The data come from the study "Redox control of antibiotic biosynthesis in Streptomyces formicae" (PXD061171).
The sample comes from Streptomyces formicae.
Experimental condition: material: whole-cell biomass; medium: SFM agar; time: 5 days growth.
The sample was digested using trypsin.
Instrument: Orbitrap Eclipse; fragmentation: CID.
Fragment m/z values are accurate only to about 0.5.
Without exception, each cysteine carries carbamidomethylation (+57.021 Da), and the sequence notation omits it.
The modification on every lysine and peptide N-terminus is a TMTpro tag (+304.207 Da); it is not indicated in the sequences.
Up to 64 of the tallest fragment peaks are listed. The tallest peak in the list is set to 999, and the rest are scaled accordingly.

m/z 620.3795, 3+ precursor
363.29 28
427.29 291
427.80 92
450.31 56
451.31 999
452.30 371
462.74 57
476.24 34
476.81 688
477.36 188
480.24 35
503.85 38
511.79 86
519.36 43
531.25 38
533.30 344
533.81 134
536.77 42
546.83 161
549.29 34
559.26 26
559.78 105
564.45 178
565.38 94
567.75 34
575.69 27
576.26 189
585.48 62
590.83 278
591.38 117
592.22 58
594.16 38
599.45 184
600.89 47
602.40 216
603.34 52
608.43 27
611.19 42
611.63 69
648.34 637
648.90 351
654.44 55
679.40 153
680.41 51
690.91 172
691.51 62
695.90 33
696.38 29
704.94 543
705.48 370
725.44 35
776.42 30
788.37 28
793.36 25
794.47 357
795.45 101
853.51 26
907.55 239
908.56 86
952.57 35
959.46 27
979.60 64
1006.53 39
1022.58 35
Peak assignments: y1 = 451.31, b6^2 = 476.81, b9^2 = 648.34, b10^2 = 704.94, y1 M+1 = 452.30, y4 = 794.47, b7^2 = 533.30, b5^2 = 427.29, b8^2 = 590.83, y5 = 907.55, y2 = 564.45, y3 = 679.40, y4 M+1 = 795.45, y5 M+1 = 908.56, b3 = 654.44, y3 M+1 = 680.41, y6 = 1006.53, y6^2 = 503.85, b4 = 725.44, b6 = 952.57, y4-H2O = 776.42, b4^2 = 363.29, b5 = 853.51
Candidate: HIVAQVIDDIK (0.99)
Chemical formula: C72[13C]14H145N17[15N]4O23; Mass error: -0.4 ppm; Backbone bonds with an ion: 8 of 10; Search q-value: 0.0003; From protein: Large ribosomal subunit protein uL18 (rplR, A0A291QDP9); Location: 46-56; Taxon: Streptomyces formicae